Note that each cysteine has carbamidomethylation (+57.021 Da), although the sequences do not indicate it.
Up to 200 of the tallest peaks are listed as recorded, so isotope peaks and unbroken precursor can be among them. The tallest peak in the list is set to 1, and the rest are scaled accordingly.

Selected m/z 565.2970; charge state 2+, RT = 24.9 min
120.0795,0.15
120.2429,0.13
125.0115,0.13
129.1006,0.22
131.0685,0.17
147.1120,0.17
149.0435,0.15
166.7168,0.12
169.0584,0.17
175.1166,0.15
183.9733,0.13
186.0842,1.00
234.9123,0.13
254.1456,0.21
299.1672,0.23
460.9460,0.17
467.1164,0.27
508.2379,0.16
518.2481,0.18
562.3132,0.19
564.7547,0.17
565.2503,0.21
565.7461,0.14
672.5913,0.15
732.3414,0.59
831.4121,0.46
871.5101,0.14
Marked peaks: 147.11 is y1 +K, 518.25 is y4 +NQE, 732.34 is y6 +DV, 831.41 is y7 +V, 186.08 is b2 +AN, 299.17 is b3 +I, 129.10 is y1-H2O, 169.06 is b2-NH3
Best match: ANIVDVNQEK [99%]
PTMs: none | Chemical formula: C47H80N14O18 | Error: +1.7 ppm | Bond coverage: 5 of 9 | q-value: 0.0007 | Precursor neutral mass: 1128.579 Da | Residues whose order the peaks leave open: A1-N2, D5-V6, N7-E9

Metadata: Taxonomy: Arabidopsis thaliana. The study asks how the Arabidopsis circadian clock keeps a period near 24 h across ambient temperatures, focusing on the clock proteins TOC1 and PRR5 and their temperature-dependent degradation by the E3 ligase LKP2. These proteomics runs compare plants at 12 °C and 28 °C. The protease used was trypsin. Data were collected with HCD fragmentation on Orbitrap Exploris 480.